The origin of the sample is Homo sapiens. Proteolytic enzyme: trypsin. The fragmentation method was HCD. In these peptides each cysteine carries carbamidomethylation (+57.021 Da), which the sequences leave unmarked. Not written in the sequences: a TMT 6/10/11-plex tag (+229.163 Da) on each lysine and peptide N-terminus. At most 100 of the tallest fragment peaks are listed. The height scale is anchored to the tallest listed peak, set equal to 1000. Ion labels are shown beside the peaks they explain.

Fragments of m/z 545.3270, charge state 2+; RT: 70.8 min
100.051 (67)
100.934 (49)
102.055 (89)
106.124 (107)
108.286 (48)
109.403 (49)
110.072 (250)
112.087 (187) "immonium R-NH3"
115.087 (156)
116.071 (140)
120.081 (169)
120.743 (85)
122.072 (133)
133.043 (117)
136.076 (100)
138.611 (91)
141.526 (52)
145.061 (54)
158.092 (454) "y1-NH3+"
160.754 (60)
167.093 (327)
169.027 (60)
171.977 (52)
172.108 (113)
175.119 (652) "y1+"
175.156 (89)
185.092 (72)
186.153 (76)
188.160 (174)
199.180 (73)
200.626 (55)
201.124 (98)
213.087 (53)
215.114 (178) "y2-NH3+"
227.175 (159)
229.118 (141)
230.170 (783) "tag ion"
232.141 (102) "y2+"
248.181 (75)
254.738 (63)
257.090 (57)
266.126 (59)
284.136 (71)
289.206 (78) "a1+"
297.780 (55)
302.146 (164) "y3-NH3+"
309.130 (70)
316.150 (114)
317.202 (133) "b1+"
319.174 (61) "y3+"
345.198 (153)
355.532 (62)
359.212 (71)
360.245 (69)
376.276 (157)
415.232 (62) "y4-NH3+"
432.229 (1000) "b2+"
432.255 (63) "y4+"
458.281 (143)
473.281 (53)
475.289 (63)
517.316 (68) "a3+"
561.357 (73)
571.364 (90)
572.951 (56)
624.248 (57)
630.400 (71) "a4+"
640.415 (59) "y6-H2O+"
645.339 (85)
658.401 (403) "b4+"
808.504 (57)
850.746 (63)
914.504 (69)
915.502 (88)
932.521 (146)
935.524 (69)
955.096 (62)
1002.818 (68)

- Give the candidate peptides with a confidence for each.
  SDLLLSGR
Posterior probability: 99%